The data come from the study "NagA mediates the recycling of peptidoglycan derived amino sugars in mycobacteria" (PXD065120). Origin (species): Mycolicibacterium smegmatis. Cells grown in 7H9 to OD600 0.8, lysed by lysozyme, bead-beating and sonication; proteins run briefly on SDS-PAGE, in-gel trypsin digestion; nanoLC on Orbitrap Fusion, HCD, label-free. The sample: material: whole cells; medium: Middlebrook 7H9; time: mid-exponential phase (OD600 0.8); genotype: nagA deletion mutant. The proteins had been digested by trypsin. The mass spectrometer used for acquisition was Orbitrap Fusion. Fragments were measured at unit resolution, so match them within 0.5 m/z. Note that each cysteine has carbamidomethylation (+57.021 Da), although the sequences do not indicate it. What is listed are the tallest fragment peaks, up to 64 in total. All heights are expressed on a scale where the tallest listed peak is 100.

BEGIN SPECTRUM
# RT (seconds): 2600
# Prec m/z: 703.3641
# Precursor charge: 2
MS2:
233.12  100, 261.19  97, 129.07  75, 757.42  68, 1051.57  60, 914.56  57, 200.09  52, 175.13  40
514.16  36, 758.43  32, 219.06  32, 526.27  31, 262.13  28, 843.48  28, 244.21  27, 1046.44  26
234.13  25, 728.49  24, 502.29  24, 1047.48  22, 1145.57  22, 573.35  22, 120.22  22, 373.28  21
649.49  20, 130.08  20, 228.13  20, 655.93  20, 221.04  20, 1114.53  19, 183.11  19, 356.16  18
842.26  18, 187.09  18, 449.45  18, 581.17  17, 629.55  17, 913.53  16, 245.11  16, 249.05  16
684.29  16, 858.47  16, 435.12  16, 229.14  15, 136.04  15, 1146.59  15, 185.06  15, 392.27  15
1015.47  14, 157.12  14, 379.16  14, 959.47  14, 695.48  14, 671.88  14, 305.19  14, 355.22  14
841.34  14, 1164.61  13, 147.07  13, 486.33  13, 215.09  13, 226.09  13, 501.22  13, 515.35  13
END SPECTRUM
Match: LFVSTTPSAEEPK, 0.99
Modified residues: none
Formula: C63H100N14O22
Monoisotopic mass: 1404.7137 Da
Precursor mass error: -0.0 ppm
Bond coverage: 10 of 12
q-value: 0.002
Source protein: Long-chain-fatty-acid--AMP ligase FadD32 (fadD32, A0R618)
Protein's organism: Mycolicibacterium smegmatis
Measured neutral mass: 1404.714 Da
Assigned peaks:
ion	m/z
a2	233.12
b2	261.19
y1-H2O	129.07
y7	757.42
y7 iso1	758.43
y2	244.21
y10	1046.44
b7-H2O	728.49
y4	502.29
y11	1145.57
y5	573.35
F immonium	120.22
y3	373.28
b6	649.49
y8	858.47
y11 iso1	1146.59
b10-H2O	1015.47
y9	959.47
y3-H2O	355.22
y1	147.07